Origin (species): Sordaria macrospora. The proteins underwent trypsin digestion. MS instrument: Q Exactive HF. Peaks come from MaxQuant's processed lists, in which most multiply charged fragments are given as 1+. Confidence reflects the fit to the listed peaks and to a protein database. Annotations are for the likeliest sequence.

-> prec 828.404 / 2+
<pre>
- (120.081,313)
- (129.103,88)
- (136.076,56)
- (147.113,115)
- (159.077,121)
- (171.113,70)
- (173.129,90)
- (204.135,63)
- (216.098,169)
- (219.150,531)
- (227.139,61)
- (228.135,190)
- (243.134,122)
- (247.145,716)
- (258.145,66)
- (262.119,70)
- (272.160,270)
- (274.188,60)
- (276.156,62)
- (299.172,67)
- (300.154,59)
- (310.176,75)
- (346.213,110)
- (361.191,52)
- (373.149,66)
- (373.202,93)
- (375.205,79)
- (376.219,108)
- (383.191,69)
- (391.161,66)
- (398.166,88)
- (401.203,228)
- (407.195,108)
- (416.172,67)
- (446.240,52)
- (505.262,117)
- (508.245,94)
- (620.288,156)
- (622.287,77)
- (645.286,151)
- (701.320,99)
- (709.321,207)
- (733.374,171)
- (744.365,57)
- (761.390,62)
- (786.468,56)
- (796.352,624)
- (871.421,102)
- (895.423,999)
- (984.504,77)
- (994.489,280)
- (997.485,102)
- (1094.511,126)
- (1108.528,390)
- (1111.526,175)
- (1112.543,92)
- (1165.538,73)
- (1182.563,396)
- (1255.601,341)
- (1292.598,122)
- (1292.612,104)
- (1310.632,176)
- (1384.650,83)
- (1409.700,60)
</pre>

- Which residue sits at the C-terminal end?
  Lysine, K.

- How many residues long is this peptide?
  Length: 15 residues.

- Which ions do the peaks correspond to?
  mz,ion
120.081,immonium F
129.103,y1-18
147.113,y1
159.077,b2
171.113,internal GL
216.098,internal NT
243.134,internal LE
258.145,y2-18
262.119,internal FN
272.160,b3
276.156,y2
300.154,internal GLE
361.191,internal FNV
373.149,internal EFN-18
383.191,b4-18
391.161,internal EFN
401.203,b4
407.195,y3
508.245,y4
622.287,y5
645.286,b6-17
709.321,y6
744.365,b7-17
761.390,b7
796.352,y7
895.423,y8
994.489,y9
1108.528,y10
1255.601,y11
1384.650,y12

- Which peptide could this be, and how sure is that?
  1. TGLEFNVVSSNTMEK (high)

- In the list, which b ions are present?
  b2, b3, b4 and b7.